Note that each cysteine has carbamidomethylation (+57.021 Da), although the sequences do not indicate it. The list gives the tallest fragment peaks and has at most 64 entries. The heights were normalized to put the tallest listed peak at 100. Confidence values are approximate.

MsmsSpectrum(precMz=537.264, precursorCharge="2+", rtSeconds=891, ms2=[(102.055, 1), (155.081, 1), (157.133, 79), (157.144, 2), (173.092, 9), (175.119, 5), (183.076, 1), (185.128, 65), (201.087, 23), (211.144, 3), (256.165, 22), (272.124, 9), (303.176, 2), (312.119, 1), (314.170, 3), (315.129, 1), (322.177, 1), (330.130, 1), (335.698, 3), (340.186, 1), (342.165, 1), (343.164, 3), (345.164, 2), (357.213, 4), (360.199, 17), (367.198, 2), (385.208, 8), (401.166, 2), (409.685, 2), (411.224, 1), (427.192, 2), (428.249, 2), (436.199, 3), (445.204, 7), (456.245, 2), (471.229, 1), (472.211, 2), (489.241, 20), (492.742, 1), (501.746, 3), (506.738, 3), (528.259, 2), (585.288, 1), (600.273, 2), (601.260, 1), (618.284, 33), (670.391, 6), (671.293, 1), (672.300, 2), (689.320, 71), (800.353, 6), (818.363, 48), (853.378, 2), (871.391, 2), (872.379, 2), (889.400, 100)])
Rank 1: ALAEAEEGQR, 99%
Share of listed intensity explained: 95%; Bonds covered: 9 of 9; Precursor neutral mass: 1072.513 Da; Residues whose order the peaks leave open: none
Peaks accounted for:
ion	m/z
Imm-E	102.055
a2	157.133
AE-28 internal	173.092
y1	175.119
AE-18 internal	183.076
b2	185.128
AE internal	201.087
b3	256.165
AEA internal	272.124
y2	303.176
EAE-18 internal	312.119
LAE internal	314.170
EGQ internal	315.129
EAE internal	330.130
y6^2	345.164
a4	357.213
y3	360.199
b4-18	367.198
b4	385.208
AEAE internal	401.166
y7^2	409.685
a5	428.249
y8-18^2	436.199
y8^2	445.204
b5	456.245
y4-18	471.229
y4-17	472.211
y4	489.241
y9-18^2	492.742
y9^2	501.746
p-18^2	528.259
b6	585.288
y5-18	600.273
y5-17	601.260
y5	618.284
y6-17	672.300
y6	689.320
y7-18	800.353
y7	818.363
y8-18	871.391
y8-17	872.379
y8	889.400

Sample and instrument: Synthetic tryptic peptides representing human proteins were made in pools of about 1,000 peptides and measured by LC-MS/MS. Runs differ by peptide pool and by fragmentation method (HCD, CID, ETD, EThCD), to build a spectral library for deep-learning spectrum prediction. Conditions of this sample: run type: standard; material: synthetic tryptic peptide pool. Instrument = Orbitrap Fusion ETD; fragmentation = HCD. The peptides are synthetic standards.